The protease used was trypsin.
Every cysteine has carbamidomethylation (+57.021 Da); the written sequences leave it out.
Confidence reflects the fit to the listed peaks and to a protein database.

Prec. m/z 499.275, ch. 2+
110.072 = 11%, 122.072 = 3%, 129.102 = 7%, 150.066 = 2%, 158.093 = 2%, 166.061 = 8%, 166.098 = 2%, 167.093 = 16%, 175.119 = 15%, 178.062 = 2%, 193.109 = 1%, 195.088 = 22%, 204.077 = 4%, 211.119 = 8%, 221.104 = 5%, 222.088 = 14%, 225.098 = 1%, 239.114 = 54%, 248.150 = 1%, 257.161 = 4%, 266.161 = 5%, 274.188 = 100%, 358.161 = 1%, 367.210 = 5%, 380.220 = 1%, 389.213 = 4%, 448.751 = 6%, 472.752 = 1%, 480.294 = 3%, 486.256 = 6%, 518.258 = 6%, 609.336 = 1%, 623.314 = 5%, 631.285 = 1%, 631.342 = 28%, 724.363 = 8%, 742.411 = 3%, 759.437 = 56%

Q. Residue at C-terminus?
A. Arginine (R)

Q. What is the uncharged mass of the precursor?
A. 996.535 Da. Working: subtract the proton mass 1.00728 from the m/z, then multiply by 2.

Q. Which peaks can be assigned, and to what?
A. 175.119 y1, 274.188 y2, 389.213 y3, 518.258 y4, 631.342 y5, 759.437 y6, 380.220 y6²⁺, 448.751 y7²⁺, 239.114 b2, 367.210 b3, 480.294 b4, 609.336 b5, 724.363 b6, 158.093 y1-NH3, 257.161 y2-NH3, 742.411 y6-NH3, 221.104 b2-H2O, 211.119 a2, 266.161 int(HK), 358.161 int(LED), 486.256 int(KLED), 110.072 imm H

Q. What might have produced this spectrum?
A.
* THKLEDVR	0.99

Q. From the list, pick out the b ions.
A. b2, b3, b4, b5 and b6.

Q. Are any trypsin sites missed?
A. 1 left uncut: after K3.